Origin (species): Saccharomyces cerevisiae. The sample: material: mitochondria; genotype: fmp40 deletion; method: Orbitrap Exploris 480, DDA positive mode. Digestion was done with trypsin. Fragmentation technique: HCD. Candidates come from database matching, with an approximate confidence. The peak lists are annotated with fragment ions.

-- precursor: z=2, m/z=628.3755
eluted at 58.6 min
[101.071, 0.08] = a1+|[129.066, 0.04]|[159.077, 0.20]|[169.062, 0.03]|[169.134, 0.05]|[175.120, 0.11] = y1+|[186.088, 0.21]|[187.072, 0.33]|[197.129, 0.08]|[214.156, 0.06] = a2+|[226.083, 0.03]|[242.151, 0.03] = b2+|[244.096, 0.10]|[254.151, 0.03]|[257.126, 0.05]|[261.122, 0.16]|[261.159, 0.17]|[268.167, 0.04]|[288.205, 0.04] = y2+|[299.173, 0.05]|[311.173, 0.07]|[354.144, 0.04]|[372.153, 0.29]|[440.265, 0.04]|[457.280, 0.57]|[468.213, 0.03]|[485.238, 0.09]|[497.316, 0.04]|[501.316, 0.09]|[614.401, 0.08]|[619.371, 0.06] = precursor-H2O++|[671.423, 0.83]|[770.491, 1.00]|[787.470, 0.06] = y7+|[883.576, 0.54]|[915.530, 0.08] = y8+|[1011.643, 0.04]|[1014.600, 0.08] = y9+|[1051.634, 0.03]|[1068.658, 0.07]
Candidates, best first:
#1 QLVQDASLLLR: 90%
Formula: C55H98N16O17 | Error: +5.5 ppm | Intensity explained: 10% | Cleavages seen: 5 of 10 | Protein match: Large ribosomal subunit protein bL19m (IMG1, P25626) | Observed mass: 1254.736 Da